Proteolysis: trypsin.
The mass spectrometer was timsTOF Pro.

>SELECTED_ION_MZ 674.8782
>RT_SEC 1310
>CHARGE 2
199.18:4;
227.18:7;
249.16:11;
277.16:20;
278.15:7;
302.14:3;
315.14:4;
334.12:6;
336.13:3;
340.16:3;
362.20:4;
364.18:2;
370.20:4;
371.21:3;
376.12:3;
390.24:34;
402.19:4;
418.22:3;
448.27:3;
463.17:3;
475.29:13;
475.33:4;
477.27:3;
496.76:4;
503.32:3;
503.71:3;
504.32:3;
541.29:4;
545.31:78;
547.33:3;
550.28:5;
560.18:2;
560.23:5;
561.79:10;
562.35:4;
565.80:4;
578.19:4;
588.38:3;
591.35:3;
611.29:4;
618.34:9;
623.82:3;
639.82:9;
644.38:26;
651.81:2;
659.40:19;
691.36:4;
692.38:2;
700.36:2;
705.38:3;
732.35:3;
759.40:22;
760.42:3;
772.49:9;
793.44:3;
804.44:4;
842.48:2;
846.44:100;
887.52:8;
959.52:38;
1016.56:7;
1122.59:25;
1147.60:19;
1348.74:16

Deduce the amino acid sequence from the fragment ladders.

The 2+ precursor ion, m/z 674.8782, has neutral mass 1347.742 Da.

y fragments, read from the C-terminus, starting with one water and one proton (19.018):
y2 278.15: +259.13 = possibly K + M (order not shown)
y4 448.27: +170.12 = possibly A + V, or G + L/I (order not shown)
y5 545.31: +97.04 = P
y6 644.38: +99.07 = V
y7 759.40: +115.02 = D
y8 846.44: +87.04 = S
y9 959.52: +113.08 = L/I
y10 1122.59: +163.07 = Y
From the last y ion to the whole peptide (MH+): 226.16 = possibly L/I + L/I

Reading from the N-terminal end, the b series starts at a proton (1.007):
b2 227.18: +226.17 = possibly L/I + L/I
b3 390.24: +163.06 = Y
b4 503.32: +113.08 = L/I
b6 705.38: +202.06 = possibly A + M, or D + S (order not shown)
b7 804.44: +99.06 = V

Sequence with mass gaps: [226.17 Da]YLSDVP[170.12 Da][259.13 Da]. I and L are not distinguished.

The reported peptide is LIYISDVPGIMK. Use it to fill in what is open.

226.17 = LI (calculated 226.168)
170.12 = GI (calculated 170.106)
259.13 = MK (calculated 259.135)
Whole peptide: calculated 1347.747 Da, measured 1347.742.

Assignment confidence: confident
Explained peaks:
- y2, 278.15
- y4, 448.27
- y5, 545.31
- y6, 644.38
- y7, 759.40
- y8, 846.44
- y9, 959.52
- y10, 1122.59
- y10^2, 561.79
- y11^2, 618.34
- b2, 227.18
- b3, 390.24
- b4, 503.32
- b6, 705.38
- b7, 804.44
- a2, 199.18
- a4, 475.33
- p, 1348.74
- internal IYIS, 477.27
Apparently also in the isolation window: AMMEDIAILTGGK, 2+, precursor 675.34. Ions: b3 334.12, b4 463.17, y5 475.29, y7 659.40, y8 772.49, y9 887.52, y10 1016.56, y11 1147.60